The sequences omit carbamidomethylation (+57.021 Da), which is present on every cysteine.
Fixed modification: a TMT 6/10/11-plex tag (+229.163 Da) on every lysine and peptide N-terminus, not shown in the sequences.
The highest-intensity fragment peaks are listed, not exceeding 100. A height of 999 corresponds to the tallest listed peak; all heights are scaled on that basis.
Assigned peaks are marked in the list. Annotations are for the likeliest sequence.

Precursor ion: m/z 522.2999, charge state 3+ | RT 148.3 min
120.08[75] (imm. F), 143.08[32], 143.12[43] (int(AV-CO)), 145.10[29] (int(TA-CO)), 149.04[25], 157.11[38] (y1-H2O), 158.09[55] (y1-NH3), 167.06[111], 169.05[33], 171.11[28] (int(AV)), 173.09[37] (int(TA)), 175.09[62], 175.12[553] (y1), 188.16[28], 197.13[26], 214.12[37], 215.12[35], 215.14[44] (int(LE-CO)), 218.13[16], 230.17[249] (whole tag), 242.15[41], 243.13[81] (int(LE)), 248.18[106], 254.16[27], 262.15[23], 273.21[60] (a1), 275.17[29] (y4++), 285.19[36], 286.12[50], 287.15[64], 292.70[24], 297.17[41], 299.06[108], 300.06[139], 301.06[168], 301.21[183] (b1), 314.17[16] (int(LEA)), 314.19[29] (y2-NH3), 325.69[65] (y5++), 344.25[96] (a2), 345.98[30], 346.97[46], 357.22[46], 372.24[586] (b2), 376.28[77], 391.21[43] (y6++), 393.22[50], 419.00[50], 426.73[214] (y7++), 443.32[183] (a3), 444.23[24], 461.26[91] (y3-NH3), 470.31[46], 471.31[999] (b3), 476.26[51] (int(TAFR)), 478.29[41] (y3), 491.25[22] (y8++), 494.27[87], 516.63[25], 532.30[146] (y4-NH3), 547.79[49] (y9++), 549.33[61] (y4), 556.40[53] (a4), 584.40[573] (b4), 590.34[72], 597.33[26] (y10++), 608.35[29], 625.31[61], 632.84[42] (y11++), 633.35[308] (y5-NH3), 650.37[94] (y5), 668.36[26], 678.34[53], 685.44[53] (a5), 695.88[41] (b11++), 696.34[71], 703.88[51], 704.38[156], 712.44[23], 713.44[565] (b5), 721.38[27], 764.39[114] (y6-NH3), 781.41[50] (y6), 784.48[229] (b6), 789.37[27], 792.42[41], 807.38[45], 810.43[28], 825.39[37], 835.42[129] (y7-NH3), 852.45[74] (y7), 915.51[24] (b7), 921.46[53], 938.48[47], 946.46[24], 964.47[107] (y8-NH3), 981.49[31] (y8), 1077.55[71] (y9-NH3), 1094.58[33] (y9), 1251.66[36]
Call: AAVLEAMTAFRR [99%]
Modifications: only the fixed ones | Calculated monoisotopic mass: 1563.8758 Da | Precursor mass error: +1.3 ppm | Intensity explained: 72% | Cleavages seen: 10 of 11 | Source protein: Delta-aminolevulinic acid dehydratase (ALAD, P13716) | Location: 298-309 | Species: Homo sapiens | Neutral mass: 1563.878 Da | Order taken from the database: F10-R11

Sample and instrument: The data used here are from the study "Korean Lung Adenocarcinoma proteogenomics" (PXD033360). In terms of species, the sample is from Homo sapiens. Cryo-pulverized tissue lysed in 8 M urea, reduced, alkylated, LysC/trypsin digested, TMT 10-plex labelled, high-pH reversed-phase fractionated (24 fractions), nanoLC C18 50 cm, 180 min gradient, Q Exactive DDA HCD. Sample conditions: material: lung tissue; clinical group: never-smoker lung adenocarcinoma without EGFR or ALK alteration; extract: tryptic peptides, high-pH reversed-phase fraction, global proteome; fraction: 5. Protein cleavage by trypsin. Spectra from Q Exactive, fragmentation method HCD.